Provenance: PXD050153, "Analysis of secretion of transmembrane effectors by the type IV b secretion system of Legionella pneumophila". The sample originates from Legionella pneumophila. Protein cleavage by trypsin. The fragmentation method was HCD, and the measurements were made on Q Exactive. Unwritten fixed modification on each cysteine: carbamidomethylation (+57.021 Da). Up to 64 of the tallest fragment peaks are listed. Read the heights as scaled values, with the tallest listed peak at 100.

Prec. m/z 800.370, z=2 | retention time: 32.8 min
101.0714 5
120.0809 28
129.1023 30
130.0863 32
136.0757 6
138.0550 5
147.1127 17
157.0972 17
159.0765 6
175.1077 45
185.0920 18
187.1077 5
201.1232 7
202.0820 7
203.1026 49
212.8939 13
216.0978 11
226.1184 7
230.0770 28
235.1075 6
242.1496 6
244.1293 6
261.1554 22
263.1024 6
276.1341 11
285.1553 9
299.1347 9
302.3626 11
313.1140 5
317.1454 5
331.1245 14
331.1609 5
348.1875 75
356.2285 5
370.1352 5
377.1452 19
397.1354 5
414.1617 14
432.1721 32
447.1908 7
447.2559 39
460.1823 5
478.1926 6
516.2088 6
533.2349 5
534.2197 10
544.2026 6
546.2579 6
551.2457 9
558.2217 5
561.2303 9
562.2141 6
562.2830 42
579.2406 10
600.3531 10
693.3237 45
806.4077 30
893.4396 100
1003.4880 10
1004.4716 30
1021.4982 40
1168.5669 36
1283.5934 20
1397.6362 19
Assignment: TTNDFQSLMDVSNK - 99%
Elemental formula: C66H106N18O26S; Theoretical neutral mass: 1598.7246 Da; Share of listed intensity explained: 87%; Backbone bonds with an ion: 12 of 13; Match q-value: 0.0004; Neutral mass: 1598.725 Da; Residues the ladder does not order: none
Peaks accounted for: {"893.44": "y8", "348.19": "y3", "203.10": "b2", "693.32": "y6", "175.11": "a2", "562.28": "y5", "1021.50": "y9", "447.26": "y4", "1168.57": "y10", "130.09": "y1-NH3", "432.17": "b4", "806.41": "y7", "1004.47": "y9-NH3", "129.10": "y1-H2O", "120.08": "immonium F", "230.08": "int ND", "261.16": "y2", "1283.59": "y11", "1397.64": "y12", "377.15": "int NDF", "185.09": "b2-H2O", "147.11": "y1", "414.16": "b4-H2O", "331.12": "int TND", "276.13": "int FQ", "216.10": "int TN", "579.24": "b5", "1003.49": "y9-H2O", "551.25": "a5", "561.23": "b5-H2O", "299.13": "b3-H2O", "202.08": "int SN", "447.19": "int SLMD", "201.12": "int SL", "244.13": "y2-NH3", "263.10": "int DF", "478.19": "int TNDF", "235.11": "int DF-CO", "562.21": "b5-NH3", "101.07": "immonium Q", "317.15": "b3", "187.11": "int VS", "313.11": "int TND-H2O", "331.16": "y3-NH3"}